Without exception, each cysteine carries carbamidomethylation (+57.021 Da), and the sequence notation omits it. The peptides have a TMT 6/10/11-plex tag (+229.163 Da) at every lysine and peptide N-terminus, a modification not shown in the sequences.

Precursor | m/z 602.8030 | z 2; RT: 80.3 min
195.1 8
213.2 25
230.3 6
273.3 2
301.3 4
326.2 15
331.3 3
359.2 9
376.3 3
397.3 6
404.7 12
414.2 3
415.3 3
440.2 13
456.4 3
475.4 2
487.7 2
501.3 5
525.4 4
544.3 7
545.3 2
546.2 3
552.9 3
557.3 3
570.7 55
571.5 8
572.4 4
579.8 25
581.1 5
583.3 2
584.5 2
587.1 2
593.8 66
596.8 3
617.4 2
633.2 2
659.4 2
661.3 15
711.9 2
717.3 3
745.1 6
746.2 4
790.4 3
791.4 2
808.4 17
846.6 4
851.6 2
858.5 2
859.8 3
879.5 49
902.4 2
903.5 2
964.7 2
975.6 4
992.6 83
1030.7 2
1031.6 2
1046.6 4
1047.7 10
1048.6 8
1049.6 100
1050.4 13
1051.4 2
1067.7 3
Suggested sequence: EAACFALGH (almost certain)
Modifications: only the fixed ones
Molecular formula: C50[13C]4H82N13[15N]O15S
Cleavages seen: 7 of 8
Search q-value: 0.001
Observed mass: 1203.591 Da
Specificity: one end was not made by the enzyme
Order not shown by the fragments: none
Interpreted peaks:
195.1 8 y2-H2O+
213.2 25 y2+
230.3 6 unknown
273.3 2 unknown
301.3 4 unknown
326.2 15 y3+
331.3 3 a1+
359.2 9 b1+
376.3 3 unknown
397.3 6 y4+
404.7 12 unknown
414.2 3 unknown
415.3 3 unknown
440.2 13 unknown
456.4 3 unknown
475.4 2 unknown
487.7 2 unknown
501.3 5 b3+
525.4 4 unknown
544.3 7 y5+
545.3 2 y5+ isotope
546.2 3 unknown
552.9 3 unknown
557.3 3 unknown
570.7 55 unknown
571.5 8 unknown
572.4 4 unknown
579.8 25 unknown
581.1 5 unknown
583.3 2 unknown
584.5 2 unknown
587.1 2 unknown
593.8 66 precursor-H2O++
596.8 3 unknown
617.4 2 unknown
633.2 2 unknown
659.4 2 unknown
661.3 15 b4+
711.9 2 unknown
717.3 3 unknown
745.1 6 unknown
746.2 4 unknown
790.4 3 b5-H2O+
791.4 2 unknown
808.4 17 b5+
846.6 4 y8+
851.6 2 unknown
858.5 2 unknown
859.8 3 unknown
879.5 49 b6+
902.4 2 unknown
903.5 2 unknown
964.7 2 unknown
975.6 4 unknown
992.6 83 b7+
1030.7 2 unknown
1031.6 2 b8-H2O+
1046.6 4 unknown
1047.7 10 unknown
1048.6 8 unknown
1049.6 100 b8+
1050.4 13 b8+ isotope
1051.4 2 unknown
1067.7 3 unknown

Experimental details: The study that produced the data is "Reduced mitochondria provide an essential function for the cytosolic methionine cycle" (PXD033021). Sample from Paratrimastix pyriformis. The sample: material: cells; tmt channels: differential centrifugation subcellular fractions (LOPIT). The sample was digested using trypsin. Instrument = Orbitrap Fusion; fragmentation = CID. Low-resolution MS/MS; allow 0.5 m/z on fragment masses.